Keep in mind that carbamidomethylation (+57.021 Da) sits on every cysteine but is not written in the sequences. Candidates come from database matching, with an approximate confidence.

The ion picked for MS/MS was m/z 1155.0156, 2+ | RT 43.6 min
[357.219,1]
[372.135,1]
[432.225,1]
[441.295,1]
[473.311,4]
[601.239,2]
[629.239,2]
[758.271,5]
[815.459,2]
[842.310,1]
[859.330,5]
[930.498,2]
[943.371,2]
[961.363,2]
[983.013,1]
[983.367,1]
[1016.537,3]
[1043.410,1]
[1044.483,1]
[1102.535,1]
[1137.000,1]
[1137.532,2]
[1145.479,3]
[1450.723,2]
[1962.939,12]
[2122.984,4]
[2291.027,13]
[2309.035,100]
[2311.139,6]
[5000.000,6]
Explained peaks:
parent 2309.04
y18 1962.94
b8 859.33
b7 758.27
y19 2122.98
y4 473.31
y9 1016.54
y13 1450.72
b6 629.24
a6 601.24
y7 815.46
b10-18 1043.41
y3-17 357.22
internal-CPN 372.14
b8-17 842.31
Peptide call: ADCPNAETTTTMSNNDIVINK
Assignment confidence: 90%
Mods: only the fixed ones
Molecular formula: C92H153N27O38S2
Precursor error: -6.3 ppm
Intensity explained: 77%
Bonds covered: 8 of 20
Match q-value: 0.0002
Neutral mass: 2308.017 Da
Order not shown by the fragments: A1-D2, P4-A6, T9-M12, S13-N14, N15-I17, V18-K21

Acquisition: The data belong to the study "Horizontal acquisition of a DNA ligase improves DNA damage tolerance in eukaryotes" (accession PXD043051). The sample material stems from Adineta vaga. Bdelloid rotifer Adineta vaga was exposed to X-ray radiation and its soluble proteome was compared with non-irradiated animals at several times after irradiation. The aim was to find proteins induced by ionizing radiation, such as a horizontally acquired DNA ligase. Sample details: material: whole animal soluble protein extract. Cleaved with trypsin. What were the spectra measured on? timsTOF Pro.